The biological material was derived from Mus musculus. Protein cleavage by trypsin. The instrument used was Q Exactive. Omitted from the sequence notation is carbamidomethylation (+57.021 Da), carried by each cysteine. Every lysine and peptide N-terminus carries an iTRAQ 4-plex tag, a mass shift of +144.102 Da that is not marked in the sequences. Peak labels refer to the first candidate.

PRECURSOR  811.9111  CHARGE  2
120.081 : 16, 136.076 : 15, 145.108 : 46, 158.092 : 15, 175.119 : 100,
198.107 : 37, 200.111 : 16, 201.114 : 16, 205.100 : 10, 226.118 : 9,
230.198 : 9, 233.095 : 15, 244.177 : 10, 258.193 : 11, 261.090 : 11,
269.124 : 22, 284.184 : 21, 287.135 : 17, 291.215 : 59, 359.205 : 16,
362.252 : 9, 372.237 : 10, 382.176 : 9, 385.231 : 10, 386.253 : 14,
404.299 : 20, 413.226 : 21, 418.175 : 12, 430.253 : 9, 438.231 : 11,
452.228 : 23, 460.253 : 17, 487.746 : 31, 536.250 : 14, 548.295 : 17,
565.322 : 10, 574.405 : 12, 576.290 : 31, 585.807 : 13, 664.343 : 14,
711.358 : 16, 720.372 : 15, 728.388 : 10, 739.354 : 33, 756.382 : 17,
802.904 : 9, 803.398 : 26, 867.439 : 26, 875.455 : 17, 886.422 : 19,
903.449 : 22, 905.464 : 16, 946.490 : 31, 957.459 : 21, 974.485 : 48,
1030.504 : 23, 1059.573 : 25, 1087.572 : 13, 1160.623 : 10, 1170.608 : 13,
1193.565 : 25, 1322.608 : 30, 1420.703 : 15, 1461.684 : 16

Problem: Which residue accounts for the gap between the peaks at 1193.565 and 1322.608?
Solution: Difference 129.043, in line with glutamate (E) (residue mass 129.043).

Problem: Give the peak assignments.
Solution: y1 175.119; y4 536.250; y6 720.372; y7 867.439; y8 1030.504; y9 1193.565; y10 1322.608; b2 430.253; b4 756.382; b5 903.449; b5^2 452.228; b6 974.485; b6^2 487.746; b7 1087.572; y1-NH3 158.092; y2-NH3 287.135; y3-NH3 418.175; b2-NH3 413.226; b3-NH3 576.290; b4-NH3 739.354; b5-NH3 886.422; b6-NH3 957.459; b8-H2O 1170.608; b8-H2O^2 585.807; a3 565.322; a4 728.388; a5 875.455; a6 946.490; a7 1059.573; parent-H2O^2 802.904; parent-NH3^2 803.398; internal TM-CO 205.100; internal TM 233.095; internal ME 261.090; internal YFA 382.176; immonium F 120.081; immonium Y 136.076; intact tag 145.108

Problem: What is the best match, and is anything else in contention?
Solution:
1. REYYFAITMER [99%]

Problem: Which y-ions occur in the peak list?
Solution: y1, y4, y6, y7, y8, y9 and y10.